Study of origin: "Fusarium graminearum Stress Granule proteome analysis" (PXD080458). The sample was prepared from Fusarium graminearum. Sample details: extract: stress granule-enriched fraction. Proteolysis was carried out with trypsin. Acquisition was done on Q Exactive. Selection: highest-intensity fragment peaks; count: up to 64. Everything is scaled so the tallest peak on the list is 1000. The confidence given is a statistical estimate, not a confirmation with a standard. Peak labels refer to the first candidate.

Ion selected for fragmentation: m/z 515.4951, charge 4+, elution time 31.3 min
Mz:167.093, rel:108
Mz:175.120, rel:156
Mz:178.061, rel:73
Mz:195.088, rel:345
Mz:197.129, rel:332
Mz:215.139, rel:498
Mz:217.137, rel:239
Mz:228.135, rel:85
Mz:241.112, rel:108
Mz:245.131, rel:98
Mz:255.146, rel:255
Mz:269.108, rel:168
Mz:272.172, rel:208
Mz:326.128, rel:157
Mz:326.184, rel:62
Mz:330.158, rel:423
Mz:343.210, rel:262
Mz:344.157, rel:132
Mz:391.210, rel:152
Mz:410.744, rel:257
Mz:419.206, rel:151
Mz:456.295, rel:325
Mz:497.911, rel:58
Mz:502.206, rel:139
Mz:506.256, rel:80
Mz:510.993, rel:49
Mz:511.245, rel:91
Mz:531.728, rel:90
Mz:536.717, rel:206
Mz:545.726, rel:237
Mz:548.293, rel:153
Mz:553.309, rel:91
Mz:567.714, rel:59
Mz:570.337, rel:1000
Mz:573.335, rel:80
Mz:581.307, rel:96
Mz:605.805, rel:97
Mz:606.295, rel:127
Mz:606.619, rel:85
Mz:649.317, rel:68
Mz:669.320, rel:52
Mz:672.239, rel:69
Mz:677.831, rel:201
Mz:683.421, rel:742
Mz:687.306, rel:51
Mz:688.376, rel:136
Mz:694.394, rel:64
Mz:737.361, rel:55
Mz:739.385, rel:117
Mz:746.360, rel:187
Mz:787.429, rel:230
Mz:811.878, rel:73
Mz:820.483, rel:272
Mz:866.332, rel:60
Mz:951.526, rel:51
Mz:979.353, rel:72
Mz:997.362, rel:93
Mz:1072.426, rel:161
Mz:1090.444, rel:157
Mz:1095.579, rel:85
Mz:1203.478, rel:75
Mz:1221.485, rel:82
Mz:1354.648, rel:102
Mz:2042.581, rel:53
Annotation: 175.120 (y1), 272.172 (y2), 343.210 (y3), 456.295 (y4), 570.337 (y5), 683.421 (y6), 820.483 (y7), 410.744 (y7(2+)), 951.526 (y8), 1095.579 (y10), 548.293 (y10(2+)), 605.805 (y11(2+)), 649.317 (y12(2+)), 1354.648 (y13), 677.831 (y13(2+)), 746.360 (y14(2+)), 497.911 (y14(3+)), 811.878 (y15(2+)), 255.146 (y2-17), 326.184 (y3-17), 553.309 (y5-17), 669.320 (y13-17(2+)), 737.361 (y14-18(2+)), 419.206 (b4-18), 687.306 (b6-18), 344.157 (b6-18(2+)), 502.206 (b10-18(2+)), 1090.444 (b11-18), 545.726 (b11-18(2+)), 1221.485 (b12-18), 215.139 (a2), 510.993 (precursor-18(4+)), 511.245 (precursor-17(4+)), 167.093 (int(GH-28)), 195.088 (int(GH)), 228.135 (int(LN)), 241.112 (int(HM-28)), 269.108 (int(HM)), 326.128 (int(GHM))
Likeliest peptide: EIGHMHGSDGSMHLNLAPR (confidence 99%)
Modified residues: none; Elemental formula: C85H135N29O27S2; Calculated monoisotopic mass: 2057.9524 Da; Error: -0.5 ppm; Bond coverage: 14 of 18; Source protein: Luciferase domain-containing protein (FUG_LOCUS421397, A0A4U9F4N8); Protein positions: 181-199; Measured neutral mass: 2057.951 Da; Order not shown by the fragments: E1-H4, G10-S11